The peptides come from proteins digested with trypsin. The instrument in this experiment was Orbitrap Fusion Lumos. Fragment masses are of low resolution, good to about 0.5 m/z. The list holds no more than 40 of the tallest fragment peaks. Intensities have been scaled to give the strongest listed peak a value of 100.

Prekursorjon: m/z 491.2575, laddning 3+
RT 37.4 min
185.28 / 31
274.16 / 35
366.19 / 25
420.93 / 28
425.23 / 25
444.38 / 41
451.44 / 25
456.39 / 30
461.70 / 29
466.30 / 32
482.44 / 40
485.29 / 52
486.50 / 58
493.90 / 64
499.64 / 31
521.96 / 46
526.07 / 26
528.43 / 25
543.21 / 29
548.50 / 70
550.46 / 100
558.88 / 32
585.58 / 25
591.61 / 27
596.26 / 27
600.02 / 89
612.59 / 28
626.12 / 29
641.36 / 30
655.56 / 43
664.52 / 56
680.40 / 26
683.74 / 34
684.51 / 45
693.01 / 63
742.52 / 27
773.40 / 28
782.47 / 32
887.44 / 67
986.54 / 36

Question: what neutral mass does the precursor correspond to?
Subtract 1.00728 from the m/z and multiply the result by 3: 1470.751 Da.

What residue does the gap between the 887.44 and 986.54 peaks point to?
The gap is 99.10, which matches valine (V), residue mass 99.07.

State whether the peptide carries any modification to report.
Negative.

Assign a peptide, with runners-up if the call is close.
SGEVLVNMKEHTK
Probability: 99%
Other candidates: -

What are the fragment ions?
274.16 -> b3; 444.38 -> y7(2+); 485.29 -> precursor-H2O(3+); 493.90 -> y8(2+); 550.46 -> y9(2+); 585.58 -> b6; 600.02 -> y10(2+); 664.52 -> y11(2+); 693.01 -> y12(2+); 773.40 -> y6; 887.44 -> y7; 986.54 -> y8

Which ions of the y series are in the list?
y6, y7, y8, y9, y10, y11 and y12.

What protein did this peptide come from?
Eukaryotic translation initiation factor 3 subunit I (EIF3I, A0ABM5ES02), residues 177 to 189.

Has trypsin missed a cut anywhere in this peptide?
1, on the C-terminal side of K9.